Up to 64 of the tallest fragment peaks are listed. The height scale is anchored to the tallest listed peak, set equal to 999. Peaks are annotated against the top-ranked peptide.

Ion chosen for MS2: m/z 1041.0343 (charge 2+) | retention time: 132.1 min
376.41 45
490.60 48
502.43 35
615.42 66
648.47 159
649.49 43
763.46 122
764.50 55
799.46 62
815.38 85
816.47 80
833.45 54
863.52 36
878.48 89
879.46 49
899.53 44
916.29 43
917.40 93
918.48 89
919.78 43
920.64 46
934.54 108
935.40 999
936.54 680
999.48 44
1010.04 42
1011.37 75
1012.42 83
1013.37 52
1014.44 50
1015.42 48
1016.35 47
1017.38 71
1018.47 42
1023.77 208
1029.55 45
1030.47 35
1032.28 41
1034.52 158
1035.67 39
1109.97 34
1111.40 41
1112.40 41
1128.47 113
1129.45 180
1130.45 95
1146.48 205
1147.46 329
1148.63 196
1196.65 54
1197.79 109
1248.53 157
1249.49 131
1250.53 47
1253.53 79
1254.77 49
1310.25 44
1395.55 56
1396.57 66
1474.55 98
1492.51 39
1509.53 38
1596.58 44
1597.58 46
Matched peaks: y1 (376.41), y4 (648.47), y5 (763.46), y6 (878.48), y7 (935.40), y8 (1034.52), y9 (1147.46), y10 (1248.53), y14^2 (863.52), b7 (833.45), b8 (934.54), b10 (1146.48), b7-18 (815.38), b8-18 (916.29), b9-18 (1029.55), b10-18 (1128.47), b8-17 or y7-18 (917.40), b10-17 or y9-18 (1129.45), y4+i (649.49), y5+i (764.50), y6+i (879.46), y7+i (936.54), y8+i (1035.67), y9+i (1148.63), y10+i (1249.49)
ID: ELLESNFTLVGDDGTNK[TMT6plex] (confident)
Modifications: a TMT 6/10/11-plex tag on K17; Monoisotopic mass: 2080.0527 Da; Bond coverage: 9 of 16; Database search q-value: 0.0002; Neutral mass: 2080.054 Da; Residues the ladder does not order: E1-L3, E4-F7, G14-N16

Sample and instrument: The sample originates from Mus musculus. The sample: strain: C2C12; material: myoblast cells; treatment: APEX-galectin-1 proximity labeling; extract: streptavidin enrichment of biotinylated proteins. Digest: trypsin. Spectra were acquired by CID fragmentation; the instrument was Orbitrap Fusion. Expect fragment mass errors of up to 0.5 m/z.